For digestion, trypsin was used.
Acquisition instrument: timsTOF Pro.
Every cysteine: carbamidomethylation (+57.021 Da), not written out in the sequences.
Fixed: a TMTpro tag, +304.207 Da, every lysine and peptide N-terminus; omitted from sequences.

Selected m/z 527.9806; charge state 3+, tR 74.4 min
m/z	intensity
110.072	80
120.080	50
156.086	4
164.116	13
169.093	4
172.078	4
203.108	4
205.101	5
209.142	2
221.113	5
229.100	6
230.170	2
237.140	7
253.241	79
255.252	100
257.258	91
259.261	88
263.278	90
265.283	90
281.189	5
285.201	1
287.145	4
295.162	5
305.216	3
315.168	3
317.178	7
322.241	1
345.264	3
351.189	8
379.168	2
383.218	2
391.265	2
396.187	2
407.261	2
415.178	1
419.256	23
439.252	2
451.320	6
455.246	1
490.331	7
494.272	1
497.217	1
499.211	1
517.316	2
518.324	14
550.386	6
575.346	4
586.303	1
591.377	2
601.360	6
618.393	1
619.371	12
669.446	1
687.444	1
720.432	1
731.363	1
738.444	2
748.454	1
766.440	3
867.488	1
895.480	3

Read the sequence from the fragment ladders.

The precursor, m/z 527.9806 with charge state 3+, has neutral mass 1580.920 Da.

The y series is read from the C-terminus and starts from water plus a proton (19.018):
y1 451.320: +432.302 = K(+304.21)
y2 550.386: +99.066 = V
y3 687.444: +137.058 = H
What is left from the last y ion to MH+: 894.48 = a stretch of undetermined residues

b-ion series, N-terminus onward, starting at 1.007 (a proton):
b1 419.256: +418.249 = N with the terminal +304.21
b2 518.324: +99.068 = V
b3 619.371: +101.047 = T
b4 766.440: +147.069 = F
b5 895.480: +129.040 = E
Spacing between the final b ion and MH+ minus water: 668.44 = a stretch of undetermined residues

So the match is NVTFEHVK, and its mass works out to 1580.917 Da.

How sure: 99%
Ions assigned:
- 110.072: Imm-H
- 120.080: Imm-F
- 305.216: tag ion
- 391.265: a1
- 419.256: b1
- 451.320: y1
- 490.331: a2
- 518.324: b2
- 550.386: y2
- 591.377: a3
- 601.360: b3-H2O
- 619.371: b3
- 687.444: y3
- 738.444: a4
- 766.440: b4
- 867.488: a5
- 895.480: b5